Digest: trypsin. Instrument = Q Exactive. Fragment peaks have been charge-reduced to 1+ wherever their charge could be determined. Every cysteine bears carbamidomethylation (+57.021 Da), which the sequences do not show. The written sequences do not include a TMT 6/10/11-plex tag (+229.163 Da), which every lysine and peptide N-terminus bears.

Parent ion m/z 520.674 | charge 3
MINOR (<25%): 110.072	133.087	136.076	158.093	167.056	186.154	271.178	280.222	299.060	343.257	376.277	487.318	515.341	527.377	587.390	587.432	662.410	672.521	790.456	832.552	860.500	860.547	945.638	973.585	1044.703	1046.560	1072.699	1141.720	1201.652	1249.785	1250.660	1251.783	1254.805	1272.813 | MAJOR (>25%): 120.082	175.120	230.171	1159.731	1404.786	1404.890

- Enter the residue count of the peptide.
  Number of residues: 9.

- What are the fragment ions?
  175.120 = y1; 587.390 = y5; 860.500 = y7; 973.585 = y8; 587.432 = b1; 860.547 = b3; 487.318 = b4²⁺; 1072.699 = b5; 1159.731 = b6; 1272.813 = b7; 158.093 = y1-NH3; 271.178 = y2-NH3; 1141.720 = b6-H2O; 1254.805 = b7-H2O; 672.521 = a2; 832.552 = a3; 1044.703 = a5; 230.171 = whole tag

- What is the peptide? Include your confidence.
  - KLCLVSILR, confident, 99%

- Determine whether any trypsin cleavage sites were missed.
  1 left uncut: after K1.

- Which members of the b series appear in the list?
  b1, b3, b4, b5, b6 and b7.